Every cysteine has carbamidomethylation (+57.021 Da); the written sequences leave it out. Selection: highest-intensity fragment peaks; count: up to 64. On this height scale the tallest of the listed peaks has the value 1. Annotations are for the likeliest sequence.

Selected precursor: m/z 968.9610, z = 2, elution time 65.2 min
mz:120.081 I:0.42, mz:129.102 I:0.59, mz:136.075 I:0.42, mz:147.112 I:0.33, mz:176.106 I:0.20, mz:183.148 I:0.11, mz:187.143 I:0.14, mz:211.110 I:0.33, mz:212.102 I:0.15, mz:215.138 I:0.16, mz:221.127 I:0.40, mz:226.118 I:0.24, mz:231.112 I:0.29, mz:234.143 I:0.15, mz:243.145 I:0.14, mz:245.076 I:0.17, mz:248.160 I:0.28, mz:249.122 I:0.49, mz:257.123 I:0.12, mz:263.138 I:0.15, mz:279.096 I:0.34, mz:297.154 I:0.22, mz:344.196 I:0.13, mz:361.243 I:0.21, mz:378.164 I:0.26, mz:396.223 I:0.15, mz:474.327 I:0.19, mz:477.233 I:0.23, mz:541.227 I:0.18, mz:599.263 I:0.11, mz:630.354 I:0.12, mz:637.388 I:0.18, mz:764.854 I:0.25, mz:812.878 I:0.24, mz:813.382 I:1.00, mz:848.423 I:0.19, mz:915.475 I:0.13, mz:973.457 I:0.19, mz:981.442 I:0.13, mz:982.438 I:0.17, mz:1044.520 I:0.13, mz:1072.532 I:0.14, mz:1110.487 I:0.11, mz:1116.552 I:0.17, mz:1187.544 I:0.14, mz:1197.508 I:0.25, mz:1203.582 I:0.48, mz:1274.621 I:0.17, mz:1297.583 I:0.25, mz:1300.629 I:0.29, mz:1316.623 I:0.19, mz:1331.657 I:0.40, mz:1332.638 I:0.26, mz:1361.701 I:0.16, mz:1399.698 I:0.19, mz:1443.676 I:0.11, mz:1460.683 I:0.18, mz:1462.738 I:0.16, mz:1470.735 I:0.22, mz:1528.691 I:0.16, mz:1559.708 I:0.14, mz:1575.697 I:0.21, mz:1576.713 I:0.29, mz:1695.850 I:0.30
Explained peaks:
147.112,y1 +K
248.160,y2 +T
361.243,y3 +L
474.327,y4 +L
637.388,y5 +Y
915.475,y7 +YD
1116.552,y9 +SN
1203.582,y10 +S
1274.621,y11 +A
1460.683,y13 +EG
1575.697,y14 +D
249.122,b2 +FT
477.233,b4 +ID
129.102,y1-H2O
231.112,b2-H2O
344.196,b3-H2O
221.127,a2
120.081,imm(F)
136.075,imm(Y)
1576.713,y14 13C
Possible sequences:
* FTIDEGASSNYDYLLTK (almost certain, 99%)
Modified residues: none; Chemical formula: C87H129N19O31; Theoretical neutral mass: 1935.9102 Da; Error: -1.4 ppm; Matched intensity: 39%; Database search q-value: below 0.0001; Source protein: Sequestosome-1-like (LOC116290632, A0A6P8HLP8); Stretches of unproven order: F1-T2, E5-G6, S9-N10, Y11-D12
Probable second peptide in the scan: AGQAFTGFIVEADSPGITR [z=2] - b3 257.123, y6 630.354, y10 1044.520, y13 1361.701, y14 1462.738

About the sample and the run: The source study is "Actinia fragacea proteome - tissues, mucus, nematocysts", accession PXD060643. Sample from Actinia fragacea. Sample details: material: nematocysts; extract: SDT buffer protein extract, trypsin digest. Digestion protease: trypsin. The experiment used Q Exactive HF as its mass spectrometer.